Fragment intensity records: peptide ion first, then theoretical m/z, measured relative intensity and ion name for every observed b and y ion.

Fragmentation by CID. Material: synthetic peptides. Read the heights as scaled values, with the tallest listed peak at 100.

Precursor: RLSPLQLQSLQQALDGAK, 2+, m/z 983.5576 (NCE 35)
275.171 3 y(3)
357.224 5 b(3)
390.198 10 y(4)
454.277 1 b(4)
472.264 2 y(9)^2
503.282 13 y(5)
512.301 3 b(9)^2
567.361 8 b(5)
568.843 5 b(10)^2
574.320 16 y(6)
632.872 2 b(11)^2
695.420 24 b(6)
696.902 12 b(12)^2
700.381 1 y(13)^2
702.378 9 y(7)
732.420 15 b(13)^2
756.923 2 y(14)^2
788.962 5 b(14)^2
805.449 2 y(15)^2
808.504 20 b(7)
830.437 10 y(8)
846.476 4 b(15)^2
848.965 3 y(16)^2
874.986 5 b(16)^2
905.507 2 y(17)^2
910.505 13 b(17)^2
936.562 42 b(8)
943.521 11 y(9)
1023.595 15 b(9)
1030.553 18 y(10)
1136.679 35 b(10)
1158.611 8 y(11)
1264.737 36 b(11)
1271.695 11 y(12)
1392.796 28 b(12)
1399.754 3 y(13)
1463.833 23 b(13)
1576.917 24 b(14)
1609.891 7 y(15)
1691.944 100 b(15)
1696.923 3 y(16)
1748.965 5 b(16)
1810.007 2 y(17)
1820.002 11 b(17)

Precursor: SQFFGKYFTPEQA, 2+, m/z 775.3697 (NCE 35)
363.166 4 b(3)
444.209 60 y(4)
510.235 3 b(4)
545.257 30 y(5)
567.256 2 b(5)
666.817 3 b(11)^2
667.824 9 y(11)^2
692.325 5 y(6)
695.351 6 b(6)
730.846 21 b(12)^2
731.854 16 y(12)^2
855.388 5 y(7)
858.414 6 b(7)
983.483 2 y(8)
1005.483 37 b(8)
1040.505 12 y(9)
1106.531 100 b(9)
1187.573 8 y(10)
1332.626 8 b(11)
1334.642 9 y(11)

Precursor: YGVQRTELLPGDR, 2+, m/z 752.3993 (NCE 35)
320.160 2 b(3)
347.167 2 y(3)
444.220 53 y(4)
448.219 2 b(4)
474.251 1 b(8)^2
528.793 4 y(9)^2
557.304 17 y(5)
592.823 2 y(10)^2
604.320 11 b(5)
642.357 4 y(11)^2
665.344 1 b(12)^2
670.388 55 y(6)
705.368 6 b(6)
799.431 12 y(7)
834.410 44 b(7)
900.479 33 y(8)
947.495 19 b(8)
1060.579 100 b(9)
1214.653 3 b(11)
1329.680 93 b(12)

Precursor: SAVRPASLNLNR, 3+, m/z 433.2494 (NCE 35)
159.076 19 b(2)
201.627 2 y(3)^2
258.145 13 b(3)
289.162 15 y(2)
291.672 2 b(6)^2
315.190 9 y(5)^2
335.188 7 b(7)^2
358.706 3 y(6)^2
391.730 36 b(8)^2
402.246 20 y(3)
414.246 3 b(4)
442.751 2 y(8)^2
448.751 17 b(9)^2
505.293 16 b(10)^2
516.289 57 y(4)
520.802 27 y(9)^2
562.315 62 b(11)^2
570.336 100 y(10)^2
582.336 4 b(6)
605.854 6 y(11)^2
629.373 3 y(5)
669.368 14 b(7)
782.452 7 b(8)
896.495 2 b(9)

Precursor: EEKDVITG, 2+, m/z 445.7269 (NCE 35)
177.087 100 y(2)
290.171 11 y(3)
381.206 5 y(7)^2
389.239 5 y(4)
408.211 32 b(7)^2
601.283 3 b(5)
632.361 5 y(6)
714.367 34 b(6)

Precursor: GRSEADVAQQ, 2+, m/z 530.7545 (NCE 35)
214.130 1 b(2)
275.135 21 y(2)
301.162 3 b(3)
346.172 30 y(3)
393.691 7 b(8)^2
430.204 3 b(4)
445.241 4 y(4)
457.720 34 b(9)^2
501.242 7 b(5)
502.244 2 y(9)^2
560.267 3 y(5)
616.269 14 b(6)
631.305 2 y(6)
715.337 65 b(7)
786.374 51 b(8)
847.379 3 y(8)
914.433 100 b(9)

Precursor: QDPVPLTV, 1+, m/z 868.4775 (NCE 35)
429.271 100 y(4)
440.214 13 b(4)
625.392 65 y(6)
650.351 10 b(6)
751.398 27 b(7)

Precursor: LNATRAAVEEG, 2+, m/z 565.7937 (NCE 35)
205.082 9 y(2)
228.134 7 b(2)
299.171 5 b(3)
334.124 23 y(3)
349.701 1 b(7)^2
366.188 2 y(7)^2
399.235 2 b(8)^2
400.219 2 b(4)
416.712 2 y(8)^2
433.193 17 y(4)
452.230 6 y(9)^2
463.756 20 b(9)^2
504.230 7 y(5)
509.252 7 y(10)^2
528.278 88 b(10)^2
556.320 46 b(5)
575.267 3 y(6)
627.357 7 b(6)
698.394 40 b(7)
731.368 4 y(7)
797.463 100 b(8)
832.416 10 y(8)
903.453 19 y(9)
926.505 67 b(9)
1017.496 1 y(10)

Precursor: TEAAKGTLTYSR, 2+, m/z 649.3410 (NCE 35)
231.098 11 b(2)
262.151 1 y(2)
302.135 18 b(3)
373.172 11 b(4)
399.211 1 y(7)^2
425.214 4 y(3)
463.259 11 y(8)^2
498.777 10 y(9)^2
501.267 3 b(5)
526.262 9 y(4)
534.296 53 y(10)^2
558.288 3 b(6)
598.817 5 y(11)^2
639.346 11 y(5)
659.336 2 b(7)
740.394 10 y(6)
772.420 3 b(8)
797.415 100 y(7)
873.468 2 b(9)
925.510 24 y(8)
996.547 9 y(9)
1036.531 1 b(10)
1067.584 7 y(10)
1123.563 1 b(11)

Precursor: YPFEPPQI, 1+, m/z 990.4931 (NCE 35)
357.213 8 y(3)
454.266 100 y(4)
537.234 2 b(4)
583.309 2 y(5)
634.287 4 b(5)
730.377 1 y(6)
827.430 6 y(7)
859.398 12 b(7)

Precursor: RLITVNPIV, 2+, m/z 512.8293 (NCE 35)
328.223 10 y(3)
349.221 2 b(6)^2
383.277 3 b(3)
397.748 39 b(7)^2
442.266 6 y(4)
454.290 100 b(8)^2
583.393 8 b(5)
642.382 1 y(6)
697.436 27 b(6)
907.572 3 b(8)

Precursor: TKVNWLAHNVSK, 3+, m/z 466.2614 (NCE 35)
147.113 1 y(1)
230.150 6 b(2)
234.145 1 y(2)
292.661 6 y(5)^2
328.180 3 y(6)^2
329.218 2 b(3)
371.716 2 b(6)^2
384.722 5 y(7)^2
447.256 6 y(4)
477.761 4 y(8)^2
532.785 3 b(9)^2
534.783 13 y(9)^2
582.320 6 b(10)^2
584.315 100 y(5)
625.836 10 b(11)^2
629.341 6 b(5)
648.365 4 y(11)^2
655.352 20 y(6)
742.425 2 b(6)
768.436 4 y(7)
813.462 2 b(7)
954.516 1 y(8)